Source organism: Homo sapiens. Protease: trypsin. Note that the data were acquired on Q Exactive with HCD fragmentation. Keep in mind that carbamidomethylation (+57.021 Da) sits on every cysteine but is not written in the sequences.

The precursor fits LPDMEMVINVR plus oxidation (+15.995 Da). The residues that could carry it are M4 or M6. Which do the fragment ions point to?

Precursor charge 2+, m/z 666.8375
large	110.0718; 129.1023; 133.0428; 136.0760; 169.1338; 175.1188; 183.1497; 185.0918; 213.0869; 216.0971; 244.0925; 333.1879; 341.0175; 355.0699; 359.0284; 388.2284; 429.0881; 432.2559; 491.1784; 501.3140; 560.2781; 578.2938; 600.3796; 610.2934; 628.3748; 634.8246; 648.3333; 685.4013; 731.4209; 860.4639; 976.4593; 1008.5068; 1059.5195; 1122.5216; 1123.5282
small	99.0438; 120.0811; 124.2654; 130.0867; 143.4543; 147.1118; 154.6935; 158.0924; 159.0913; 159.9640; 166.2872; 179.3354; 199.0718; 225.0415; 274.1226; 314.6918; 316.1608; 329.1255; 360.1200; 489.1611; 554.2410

A modification at M4 accounts for y6 at 731.4209 and y7 at 860.4639, whereas one at M6 does not. M4 is the site: LPDM[Oxidation]EMVINVR.

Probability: 99%
Annotation: 175.1188: y1, 388.2284: y3, 501.3140: y4, 600.3796: y5, 731.4209: y6, 860.4639: y7, 1122.5216: y9, 610.2934: y10(2+), 158.0924: y1-NH3, 578.2938: y10-CH4SO(2+), 183.1497: a2, 360.1200: internal PDM[Oxidation], 489.1611: internal PDM[Oxidation]E, 1123.5282: y9 iso1